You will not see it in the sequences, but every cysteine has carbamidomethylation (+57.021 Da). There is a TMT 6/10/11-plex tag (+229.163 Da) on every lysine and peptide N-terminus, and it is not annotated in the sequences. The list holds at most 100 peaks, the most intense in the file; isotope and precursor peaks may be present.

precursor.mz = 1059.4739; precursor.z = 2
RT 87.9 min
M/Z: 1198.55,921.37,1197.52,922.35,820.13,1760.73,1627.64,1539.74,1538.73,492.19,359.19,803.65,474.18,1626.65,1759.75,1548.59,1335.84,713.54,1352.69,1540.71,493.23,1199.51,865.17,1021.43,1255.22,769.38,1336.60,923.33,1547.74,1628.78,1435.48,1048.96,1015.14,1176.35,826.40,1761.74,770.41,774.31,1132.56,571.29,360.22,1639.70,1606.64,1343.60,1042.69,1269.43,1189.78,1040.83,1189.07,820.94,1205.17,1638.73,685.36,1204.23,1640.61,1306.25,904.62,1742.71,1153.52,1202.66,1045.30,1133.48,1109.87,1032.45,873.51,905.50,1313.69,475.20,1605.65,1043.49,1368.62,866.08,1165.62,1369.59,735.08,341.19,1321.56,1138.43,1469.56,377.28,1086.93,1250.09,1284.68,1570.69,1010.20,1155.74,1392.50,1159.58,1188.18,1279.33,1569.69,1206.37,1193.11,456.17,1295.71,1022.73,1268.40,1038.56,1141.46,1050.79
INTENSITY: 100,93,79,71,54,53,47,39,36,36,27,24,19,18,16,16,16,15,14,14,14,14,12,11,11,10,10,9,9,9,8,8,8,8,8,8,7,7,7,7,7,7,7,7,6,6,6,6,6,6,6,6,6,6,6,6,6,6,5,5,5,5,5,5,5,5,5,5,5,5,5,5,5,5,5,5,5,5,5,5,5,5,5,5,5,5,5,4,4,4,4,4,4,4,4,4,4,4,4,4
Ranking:
1. FDGPCDPCQGALPDPSR, 90%
Mods: only the fixed ones
Error: -8.3 ppm
Matched intensity: 32%
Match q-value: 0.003
Protein's organism: Homo sapiens
Order not shown by the fragments: P4-D6, P7-L12, P13-D14, P15-R17
Identified fragments: 341.19 (y3-H2O) | 359.19 (y3) | 360.22 (y3 iso1) | 377.28 (b1) | 456.17 (y4-H2O) | 474.18 (y4 or b2-H2O) | 492.19 (b2) | 493.23 (b2 iso1) | 571.29 (y5) | 921.37 (b6) | 1197.52 (y11) | 1547.74 (b12) | 1569.69 (y14) | 1570.69 (y14 iso1) | 1626.65 (y15) | 1627.64 (b13-NH3) | 1628.78 (b13-NH3 iso1) | 1742.71 (b14-NH3) | 1759.75 (b14)

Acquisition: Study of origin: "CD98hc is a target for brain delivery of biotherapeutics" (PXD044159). Sample from Homo sapiens. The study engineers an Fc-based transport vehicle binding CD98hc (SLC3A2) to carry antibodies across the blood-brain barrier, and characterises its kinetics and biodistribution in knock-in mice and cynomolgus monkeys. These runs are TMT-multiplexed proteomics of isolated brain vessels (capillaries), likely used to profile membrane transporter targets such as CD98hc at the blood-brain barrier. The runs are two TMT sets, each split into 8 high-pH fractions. Proteins were digested with trypsin. The mass spectrometer used was Orbitrap Fusion, with CID as the fragmentation method. The fragment scans are low resolution (about ±0.5 m/z).